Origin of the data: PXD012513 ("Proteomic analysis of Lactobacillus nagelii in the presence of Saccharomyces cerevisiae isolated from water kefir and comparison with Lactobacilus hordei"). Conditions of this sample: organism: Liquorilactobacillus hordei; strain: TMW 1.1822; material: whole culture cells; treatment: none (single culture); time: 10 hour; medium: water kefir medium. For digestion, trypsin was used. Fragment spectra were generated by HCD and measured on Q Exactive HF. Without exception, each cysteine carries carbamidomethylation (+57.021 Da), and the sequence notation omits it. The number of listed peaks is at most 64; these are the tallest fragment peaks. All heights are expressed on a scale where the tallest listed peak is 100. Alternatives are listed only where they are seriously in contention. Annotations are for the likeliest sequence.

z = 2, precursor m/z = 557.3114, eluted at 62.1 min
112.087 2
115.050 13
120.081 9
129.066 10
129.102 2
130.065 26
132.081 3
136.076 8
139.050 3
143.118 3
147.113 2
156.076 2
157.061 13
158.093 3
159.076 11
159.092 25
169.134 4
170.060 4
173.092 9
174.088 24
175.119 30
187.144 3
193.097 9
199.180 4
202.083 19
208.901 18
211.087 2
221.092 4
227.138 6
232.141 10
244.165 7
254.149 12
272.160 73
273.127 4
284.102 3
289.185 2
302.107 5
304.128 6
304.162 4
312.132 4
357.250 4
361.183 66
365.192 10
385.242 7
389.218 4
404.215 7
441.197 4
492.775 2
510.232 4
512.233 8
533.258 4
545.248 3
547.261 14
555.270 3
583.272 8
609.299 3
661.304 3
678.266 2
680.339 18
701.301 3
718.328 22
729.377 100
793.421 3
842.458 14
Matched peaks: 147.113 [y1 +K]; 289.185 [y3 +AA]; 404.215 [y4 +D]; 533.258 [y5 +E]; 729.377 [y7 +PV]; 365.192 [y7^2+]; 842.458 [y8 +I]; 159.076 [b2 +TG]; 272.160 [b3 +I]; 385.242 [b4 +I]; 129.102 [y1-H2O]; 254.149 [b3-H2O]; 244.165 [a3]; 357.250 [a4]; 441.197 [int PVED]; 512.233 [int PVEDA]; 583.272 [int PVEDAA]
Top hit: TGIIPVEDAAK (99%)
Formula: C49H84N12O17
Calculated monoisotopic mass: 1112.6077 Da
Mass error: +0.5 ppm
Share of listed intensity explained: 38%
Residues whose order the peaks leave open: T1-G2, P5-V6